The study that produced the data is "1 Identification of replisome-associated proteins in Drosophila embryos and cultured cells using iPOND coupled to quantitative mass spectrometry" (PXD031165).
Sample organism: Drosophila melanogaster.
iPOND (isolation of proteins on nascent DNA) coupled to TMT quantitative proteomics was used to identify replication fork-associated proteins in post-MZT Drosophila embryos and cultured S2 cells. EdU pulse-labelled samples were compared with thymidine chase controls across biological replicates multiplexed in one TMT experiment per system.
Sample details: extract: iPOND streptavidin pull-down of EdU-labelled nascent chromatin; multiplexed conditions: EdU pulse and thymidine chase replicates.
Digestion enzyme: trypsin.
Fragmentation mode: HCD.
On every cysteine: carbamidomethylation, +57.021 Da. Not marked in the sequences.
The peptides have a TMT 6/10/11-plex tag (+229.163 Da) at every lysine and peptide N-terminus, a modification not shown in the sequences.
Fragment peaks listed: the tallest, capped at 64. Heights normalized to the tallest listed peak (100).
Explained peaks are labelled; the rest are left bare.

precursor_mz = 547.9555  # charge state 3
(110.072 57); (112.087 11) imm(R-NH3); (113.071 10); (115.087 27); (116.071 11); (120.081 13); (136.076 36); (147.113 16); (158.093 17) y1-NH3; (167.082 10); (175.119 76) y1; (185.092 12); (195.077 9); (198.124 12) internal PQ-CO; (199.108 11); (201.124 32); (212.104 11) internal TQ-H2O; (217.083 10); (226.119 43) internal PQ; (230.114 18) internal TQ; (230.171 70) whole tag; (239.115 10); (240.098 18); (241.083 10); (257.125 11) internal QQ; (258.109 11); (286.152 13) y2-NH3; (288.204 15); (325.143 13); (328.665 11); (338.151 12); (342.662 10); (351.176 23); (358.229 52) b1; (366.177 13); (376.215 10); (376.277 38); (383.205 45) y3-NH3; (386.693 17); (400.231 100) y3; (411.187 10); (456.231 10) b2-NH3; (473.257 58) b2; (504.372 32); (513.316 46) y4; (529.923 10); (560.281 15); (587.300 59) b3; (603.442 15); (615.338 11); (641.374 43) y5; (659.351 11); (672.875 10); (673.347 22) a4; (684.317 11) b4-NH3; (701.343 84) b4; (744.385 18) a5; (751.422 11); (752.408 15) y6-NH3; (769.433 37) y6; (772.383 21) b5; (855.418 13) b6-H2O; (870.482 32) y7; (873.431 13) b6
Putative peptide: QDNNATQQLPQR
Reliability: 99%
Precursor error: +0.8 ppm
Bonds covered: 10 of 11
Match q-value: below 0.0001
Precursor neutral mass: 1640.845 Da